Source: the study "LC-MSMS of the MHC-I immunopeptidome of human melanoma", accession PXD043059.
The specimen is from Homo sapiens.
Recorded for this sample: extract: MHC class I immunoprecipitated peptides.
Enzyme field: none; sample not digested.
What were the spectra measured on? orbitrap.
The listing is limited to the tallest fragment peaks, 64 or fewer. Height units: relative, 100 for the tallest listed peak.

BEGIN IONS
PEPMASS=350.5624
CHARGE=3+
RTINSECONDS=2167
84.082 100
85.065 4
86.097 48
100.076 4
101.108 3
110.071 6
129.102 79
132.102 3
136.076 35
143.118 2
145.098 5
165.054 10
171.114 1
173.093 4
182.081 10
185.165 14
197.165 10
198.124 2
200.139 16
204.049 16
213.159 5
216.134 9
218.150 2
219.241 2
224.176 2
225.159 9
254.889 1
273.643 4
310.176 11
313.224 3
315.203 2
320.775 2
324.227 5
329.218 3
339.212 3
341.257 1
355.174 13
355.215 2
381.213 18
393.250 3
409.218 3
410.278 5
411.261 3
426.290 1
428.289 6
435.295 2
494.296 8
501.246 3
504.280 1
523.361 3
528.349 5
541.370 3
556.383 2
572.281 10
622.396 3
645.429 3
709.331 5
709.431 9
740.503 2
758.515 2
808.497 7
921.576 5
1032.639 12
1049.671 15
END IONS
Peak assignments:
182.081 y1
310.176 y2
381.213 y3
494.296 y4
622.396 y5
709.431 y6
355.215 y6++
808.497 y7
921.576 y8
341.257 b3
428.289 b4
556.383 b5
740.503 b7
224.176 b2-H2O
225.159 b2-NH3
324.227 b3-NH3
410.278 b4-H2O
411.261 b4-NH3
426.290 b8-NH3++
101.108 a1
1049.671 prec
313.224 internal KIA
315.203 internal VSK
329.218 internal SKI
84.082 immonium K-NH3
86.097 immonium L/I
136.076 immonium Y
Match: KLVSKIAKY, 99%
Modifications: none; Chemical formula: C50H88N12O12; Monoisotopic mass: 1048.6645 Da; Error: +0.9 ppm; Explained intensity: 54%; Order not shown by the fragments: none